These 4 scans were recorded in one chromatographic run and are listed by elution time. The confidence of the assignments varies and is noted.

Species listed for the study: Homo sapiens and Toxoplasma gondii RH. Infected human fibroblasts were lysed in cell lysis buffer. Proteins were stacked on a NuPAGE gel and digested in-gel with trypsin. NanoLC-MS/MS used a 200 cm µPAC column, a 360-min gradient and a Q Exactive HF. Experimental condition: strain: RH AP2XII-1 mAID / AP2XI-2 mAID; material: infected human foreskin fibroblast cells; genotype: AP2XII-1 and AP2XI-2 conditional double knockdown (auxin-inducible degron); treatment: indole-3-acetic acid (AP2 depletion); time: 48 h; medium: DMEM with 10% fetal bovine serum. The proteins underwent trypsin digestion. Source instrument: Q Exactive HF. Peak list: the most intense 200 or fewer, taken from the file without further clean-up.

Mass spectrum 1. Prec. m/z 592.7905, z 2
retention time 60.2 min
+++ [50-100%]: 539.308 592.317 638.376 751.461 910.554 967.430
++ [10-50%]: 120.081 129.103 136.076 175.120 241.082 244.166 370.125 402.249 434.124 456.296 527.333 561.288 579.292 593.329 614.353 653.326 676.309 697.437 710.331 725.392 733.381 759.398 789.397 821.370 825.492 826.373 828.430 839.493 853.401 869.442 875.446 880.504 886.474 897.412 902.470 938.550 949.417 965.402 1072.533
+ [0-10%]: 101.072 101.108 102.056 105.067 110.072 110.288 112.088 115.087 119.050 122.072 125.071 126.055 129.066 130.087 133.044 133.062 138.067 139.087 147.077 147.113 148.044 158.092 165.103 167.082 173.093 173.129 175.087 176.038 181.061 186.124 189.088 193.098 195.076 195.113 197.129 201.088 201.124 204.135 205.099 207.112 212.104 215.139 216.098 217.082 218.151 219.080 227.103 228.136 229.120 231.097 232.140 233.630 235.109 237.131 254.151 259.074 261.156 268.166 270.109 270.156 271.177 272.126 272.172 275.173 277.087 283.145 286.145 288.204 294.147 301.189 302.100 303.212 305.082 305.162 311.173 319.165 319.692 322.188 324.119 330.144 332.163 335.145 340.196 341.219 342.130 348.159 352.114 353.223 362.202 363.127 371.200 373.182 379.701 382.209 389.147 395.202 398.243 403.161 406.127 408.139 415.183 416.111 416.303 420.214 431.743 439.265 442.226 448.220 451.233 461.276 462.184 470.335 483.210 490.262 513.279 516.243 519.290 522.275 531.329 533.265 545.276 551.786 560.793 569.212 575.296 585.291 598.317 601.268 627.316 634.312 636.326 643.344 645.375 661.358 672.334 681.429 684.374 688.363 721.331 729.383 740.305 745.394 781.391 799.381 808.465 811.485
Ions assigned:
ion	m/z
y5	638.38
y4	539.31
y6	751.46
y7	880.50
y1	175.12
b3-CH4SO	370.13
b3	434.12
y3	402.25
b2-CH4SO	241.08
parent-CH4SO^2	560.79
immonium H	110.07
b2	305.08
y2	288.20
b4-CH4SO	483.21
b1	176.04
y1-NH3	158.09
immonium E	102.06
y4^2	270.16
b3-H2O	416.11
a2	277.09
a3	406.13
y2-NH3	271.18
y5^2	319.69
immonium R-NH3	112.09
a1	148.04
Putative peptide: (+27.99)-M(+15.99)EELVHNIR, 0.85
Explained intensity: 20% | Order not fixed by the main ion series: none

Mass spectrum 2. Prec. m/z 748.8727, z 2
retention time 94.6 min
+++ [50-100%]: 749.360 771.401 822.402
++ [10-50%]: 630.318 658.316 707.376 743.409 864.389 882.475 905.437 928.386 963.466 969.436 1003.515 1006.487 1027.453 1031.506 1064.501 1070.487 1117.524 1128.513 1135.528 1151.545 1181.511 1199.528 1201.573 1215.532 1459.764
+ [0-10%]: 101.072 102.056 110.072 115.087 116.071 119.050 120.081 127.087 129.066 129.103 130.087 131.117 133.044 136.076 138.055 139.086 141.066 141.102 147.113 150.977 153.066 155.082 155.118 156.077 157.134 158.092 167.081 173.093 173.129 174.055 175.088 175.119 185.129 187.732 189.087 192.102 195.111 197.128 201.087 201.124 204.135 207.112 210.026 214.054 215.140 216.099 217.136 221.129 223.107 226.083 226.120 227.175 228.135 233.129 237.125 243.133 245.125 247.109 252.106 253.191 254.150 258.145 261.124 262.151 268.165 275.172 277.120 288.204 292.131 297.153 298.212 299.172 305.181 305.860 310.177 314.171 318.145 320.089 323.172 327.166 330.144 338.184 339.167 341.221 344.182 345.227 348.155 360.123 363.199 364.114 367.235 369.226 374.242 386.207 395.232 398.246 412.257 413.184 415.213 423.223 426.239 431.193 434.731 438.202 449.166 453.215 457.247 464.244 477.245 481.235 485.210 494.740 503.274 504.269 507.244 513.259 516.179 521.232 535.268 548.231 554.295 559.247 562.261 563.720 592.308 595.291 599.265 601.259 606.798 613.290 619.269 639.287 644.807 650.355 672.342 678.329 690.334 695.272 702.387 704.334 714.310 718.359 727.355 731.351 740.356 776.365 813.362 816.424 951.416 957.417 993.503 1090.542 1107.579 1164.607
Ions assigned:
ion	m/z
y8	822.40
y7	707.38
y10	1070.49
y11-CH4SO	1135.53
y10-CH4SO	1006.49
y9	969.44
y9-CH4SO	905.44
y11-H2O	1181.51
y11	1199.53
parent-NH3^2	740.36
y3	275.17
y4	374.24
b2	185.13
y6	650.36
a2	157.13
y2	204.14
y1-H2O	129.10
b3	298.21
y1	147.11
immonium F	120.08
int. N(+0.98)GFE	449.17
int. IET	344.18
int. VAG	228.14
int. AIE	314.17
y1-NH3	130.09
y3-NH3	258.15
int. M(+15.99)N(+0.98)G	320.09
immonium E	102.06
Putative peptide: LAIETM(+15.99)N(+0.98)GFEVAGK, 0.99
Explained intensity: 24% | Order not fixed by the main ion series: L1-A2, F9-E10

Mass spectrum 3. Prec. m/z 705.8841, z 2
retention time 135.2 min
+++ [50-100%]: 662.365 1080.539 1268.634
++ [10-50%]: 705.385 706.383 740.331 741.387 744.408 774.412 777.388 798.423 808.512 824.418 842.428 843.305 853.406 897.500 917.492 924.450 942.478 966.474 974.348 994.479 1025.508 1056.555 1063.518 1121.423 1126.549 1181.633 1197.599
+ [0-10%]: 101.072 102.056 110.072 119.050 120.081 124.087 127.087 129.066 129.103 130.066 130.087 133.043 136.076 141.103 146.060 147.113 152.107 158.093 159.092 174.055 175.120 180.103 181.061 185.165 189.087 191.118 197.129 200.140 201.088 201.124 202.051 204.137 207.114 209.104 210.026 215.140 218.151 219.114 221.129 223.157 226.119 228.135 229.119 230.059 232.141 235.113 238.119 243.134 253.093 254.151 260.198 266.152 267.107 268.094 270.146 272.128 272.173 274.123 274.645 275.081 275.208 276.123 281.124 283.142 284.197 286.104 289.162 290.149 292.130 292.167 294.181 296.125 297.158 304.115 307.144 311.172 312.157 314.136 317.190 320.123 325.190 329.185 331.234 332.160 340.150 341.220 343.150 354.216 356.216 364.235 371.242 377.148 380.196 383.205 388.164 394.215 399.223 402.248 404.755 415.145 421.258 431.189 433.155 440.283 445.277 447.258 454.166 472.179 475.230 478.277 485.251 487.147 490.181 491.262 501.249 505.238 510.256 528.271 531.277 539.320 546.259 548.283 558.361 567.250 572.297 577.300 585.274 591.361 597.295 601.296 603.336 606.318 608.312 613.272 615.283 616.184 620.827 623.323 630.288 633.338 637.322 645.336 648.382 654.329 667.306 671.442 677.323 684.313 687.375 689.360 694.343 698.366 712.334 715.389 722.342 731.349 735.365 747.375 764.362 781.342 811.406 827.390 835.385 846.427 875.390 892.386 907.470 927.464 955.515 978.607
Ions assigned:
ion	m/z
b10	1080.54
b7	740.33
b9	966.47
y7	808.51
b8	853.41
b10-NH3	1063.52
y6	671.44
y9	978.61
b5	490.18
y1-H2O	129.10
y1	147.11
b8-H2O	835.39
y4	445.28
y5	558.36
immonium H	110.07
y2	218.15
y7^2	404.76
b3-H2O	286.10
y12^2	648.38
int. HLIN	478.28
y2-H2O	200.14
y1-NH3	130.09
y2-NH3	201.12
b4-H2O	415.15
b4	433.16
int. GIHL	421.26
y3	331.23
b3	304.12
int. LIN	341.22
a2	189.09
int. IHL	364.24
immonium E	102.06
a3	276.12
Putative peptide: (+27.99)-STSEGIHLINLAK, 0.65; or STS(+27.99)EGIHLINLAK, 0.20
The peaks do not settle the modification site.

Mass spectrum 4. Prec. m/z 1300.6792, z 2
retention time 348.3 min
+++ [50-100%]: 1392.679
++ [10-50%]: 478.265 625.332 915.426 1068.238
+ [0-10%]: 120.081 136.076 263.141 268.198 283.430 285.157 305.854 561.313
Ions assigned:
ion	m/z
y13	1392.68
y4	478.27
y5	625.33
b5	561.31
b2	263.14
int. GQV	285.16
immonium Y	136.08
immonium F	120.08
Putative peptide: VYLGQVVSTFLPAGGEDQLFPFSK as its M+1 isotope, 0.60